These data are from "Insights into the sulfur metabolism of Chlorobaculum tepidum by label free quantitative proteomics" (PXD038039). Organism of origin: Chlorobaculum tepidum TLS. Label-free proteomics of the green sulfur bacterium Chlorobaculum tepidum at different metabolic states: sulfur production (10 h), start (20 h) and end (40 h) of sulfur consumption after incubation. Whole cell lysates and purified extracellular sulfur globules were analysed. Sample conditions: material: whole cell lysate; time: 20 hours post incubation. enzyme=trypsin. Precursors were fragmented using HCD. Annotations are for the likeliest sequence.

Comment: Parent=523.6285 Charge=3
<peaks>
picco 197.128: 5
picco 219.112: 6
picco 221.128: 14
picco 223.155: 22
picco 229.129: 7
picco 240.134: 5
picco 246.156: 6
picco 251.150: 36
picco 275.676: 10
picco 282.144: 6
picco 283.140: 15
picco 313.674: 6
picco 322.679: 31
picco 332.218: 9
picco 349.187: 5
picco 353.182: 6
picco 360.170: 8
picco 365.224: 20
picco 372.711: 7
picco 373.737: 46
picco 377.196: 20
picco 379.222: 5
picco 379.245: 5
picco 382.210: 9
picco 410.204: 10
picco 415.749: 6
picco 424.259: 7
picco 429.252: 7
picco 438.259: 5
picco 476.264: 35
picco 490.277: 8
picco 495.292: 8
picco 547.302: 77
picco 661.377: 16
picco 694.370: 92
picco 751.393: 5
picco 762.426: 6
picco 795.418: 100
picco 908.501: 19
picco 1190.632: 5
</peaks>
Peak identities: int FA at 219.11; a2 at 223.16; y2-NH3 at 229.13; y2 at 246.16; b2 at 251.15; int PGQ at 283.14; b6-NH3 2+ at 322.68; y3-NH3 at 360.17; y3 at 377.20; b7-NH3 2+ at 379.22; b3 at 379.25; b8-H2O 2+ at 429.25; b8 2+ at 438.26; y4 at 476.26; y5 at 547.30; b6 at 661.38; y6 at 694.37; y7 at 795.42; y8 at 908.50; y11 at 1190.63
Peptide: HLKPGQITFAVMAR
Est. probability: 0.99
Not ruled out: nothing close
PTMs: none
Molecular formula: C71H117N21O17S
Calculated mass: 1567.8657 Da
Matched intensity: 72%
Cleavages seen: 9 of 13
Protein's organism: Chlorobaculum tepidum
Neutral mass: 1567.864 Da
Order not fixed by the main ion series: H1-L2, P4-Q6, A13-R14